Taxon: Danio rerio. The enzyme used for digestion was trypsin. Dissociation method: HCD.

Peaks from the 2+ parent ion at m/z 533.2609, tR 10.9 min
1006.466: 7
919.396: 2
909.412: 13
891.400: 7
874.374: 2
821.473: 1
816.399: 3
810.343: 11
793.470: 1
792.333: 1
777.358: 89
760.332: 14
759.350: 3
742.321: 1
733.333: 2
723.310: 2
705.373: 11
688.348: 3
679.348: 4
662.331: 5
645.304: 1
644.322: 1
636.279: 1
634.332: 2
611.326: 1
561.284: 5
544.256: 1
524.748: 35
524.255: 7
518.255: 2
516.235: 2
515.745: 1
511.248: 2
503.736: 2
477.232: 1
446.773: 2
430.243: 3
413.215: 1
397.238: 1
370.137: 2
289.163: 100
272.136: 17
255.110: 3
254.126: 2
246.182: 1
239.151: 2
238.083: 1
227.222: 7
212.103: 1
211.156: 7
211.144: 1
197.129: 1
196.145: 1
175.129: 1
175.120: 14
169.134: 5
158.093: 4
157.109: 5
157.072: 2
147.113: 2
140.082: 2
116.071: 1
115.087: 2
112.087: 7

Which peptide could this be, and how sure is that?
1. RVSSMTDNR [confident]

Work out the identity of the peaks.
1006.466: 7 ?
919.396: 2 ?
909.412: 13 y8
891.400: 7 b8
874.374: 2 b8-NH3
821.473: 1 ?
816.399: 3 ?
810.343: 11 y7
793.470: 1 ?
792.333: 1 y7-H2O
777.358: 89 b7
760.332: 14 b7-NH3
759.350: 3 b7-H2O
742.321: 1 ?
733.333: 2 ?
723.310: 2 y6
705.373: 11 ?
688.348: 3 ?
679.348: 4 ?
662.331: 5 b6
645.304: 1 b6-NH3
644.322: 1 b6-H2O
636.279: 1 y5
634.332: 2 a6
611.326: 1 ?
561.284: 5 b5
544.256: 1 b5-NH3
524.748: 35 precursor-NH3²⁺
524.255: 7 precursor-H2O²⁺
518.255: 2 ?
516.235: 2 ?
515.745: 1 ?
511.248: 2 ?
503.736: 2 ?
477.232: 1 ?
446.773: 2 ?
430.243: 3 b4
413.215: 1 b4-NH3
397.238: 1 ?
370.137: 2 ?
289.163: 100 y2
272.136: 17 y2-NH3
255.110: 3 ?
254.126: 2 ?
246.182: 1 ?
239.151: 2 b2-NH3
238.083: 1 ?
227.222: 7 ?
212.103: 1 ?
211.156: 7 ?
211.144: 1 ?
197.129: 1 ?
196.145: 1 ?
175.129: 1 ?
175.120: 14 y1
169.134: 5 ?
158.093: 4 y1-NH3
157.109: 5 y1-H2O
157.072: 2 ?
147.113: 2 ?
140.082: 2 ?
116.071: 1 ?
115.087: 2 ?
112.087: 7 imm R-NH3

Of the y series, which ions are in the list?
y1, y2, y5, y6, y7 and y8.

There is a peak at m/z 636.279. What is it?
m/z 636.279 is due to y5, that is, the last 5 residues (MTDNR), charge 1+.

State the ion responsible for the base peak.
For m/z 289.163, the assignment is y2: the last 2 residues (NR), charge 1+.